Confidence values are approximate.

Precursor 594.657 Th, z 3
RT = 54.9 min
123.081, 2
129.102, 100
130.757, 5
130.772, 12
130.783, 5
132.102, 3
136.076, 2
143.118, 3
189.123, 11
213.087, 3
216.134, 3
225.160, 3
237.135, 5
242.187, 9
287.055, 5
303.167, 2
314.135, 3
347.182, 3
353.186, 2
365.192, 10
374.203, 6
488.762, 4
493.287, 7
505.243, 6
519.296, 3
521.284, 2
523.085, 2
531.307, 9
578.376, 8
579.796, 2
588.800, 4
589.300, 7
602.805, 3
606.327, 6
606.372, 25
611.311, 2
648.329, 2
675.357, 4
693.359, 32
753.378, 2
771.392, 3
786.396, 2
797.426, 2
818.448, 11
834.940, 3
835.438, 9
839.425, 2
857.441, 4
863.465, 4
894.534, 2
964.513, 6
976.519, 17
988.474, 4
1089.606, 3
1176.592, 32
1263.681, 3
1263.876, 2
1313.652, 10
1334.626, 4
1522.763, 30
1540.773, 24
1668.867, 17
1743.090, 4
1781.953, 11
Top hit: LKQVHPDTGISSKAMGI 0.99
Calculated mass: 1780.9506 Da; Cleavages seen: 12 of 16; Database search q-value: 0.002
Peak identities:
132.102 → y1
189.123 → y2
213.087 → internal-PD
216.134 → internal-SK
225.160 → b2-NH3
237.135 → internal-VH
242.187 → b2
303.167 → internal-SSK
314.135 → internal-PDT
347.182 → y7(2+)
365.192 → internal-QVH
374.203 → internal-SSKA
488.762 → b9(2+)
493.287 → internal-KQVH
519.296 → y5
578.376 → a5
579.796 → y12-H2O(2+)
588.800 → y12(2+)
589.300 → y6-NH3
606.327 → y6
606.372 → b5
648.329 → y13-H2O(2+)
693.359 → y7
797.426 → b15(2+)
818.448 → b7
834.940 → y16(2+)
863.465 → y9
964.513 → y10
976.519 → b9
1089.606 → b10
1176.592 → y12
1313.652 → y13
1522.763 → y15-H2O
1540.773 → y15
1668.867 → y16
1781.953 → prec

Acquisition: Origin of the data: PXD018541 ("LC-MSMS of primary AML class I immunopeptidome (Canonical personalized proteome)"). The material is from Homo sapiens. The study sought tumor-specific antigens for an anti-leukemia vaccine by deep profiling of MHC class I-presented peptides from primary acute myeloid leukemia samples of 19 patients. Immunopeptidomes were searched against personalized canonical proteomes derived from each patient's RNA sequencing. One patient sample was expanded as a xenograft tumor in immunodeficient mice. Conditions of this sample: material: leukemic blasts; clinical group: acute myeloid leukemia; extract: MHC class I peptides. These peptides were analyzed without prior protease digestion. Mass spectrometer used: Q Exactive HF.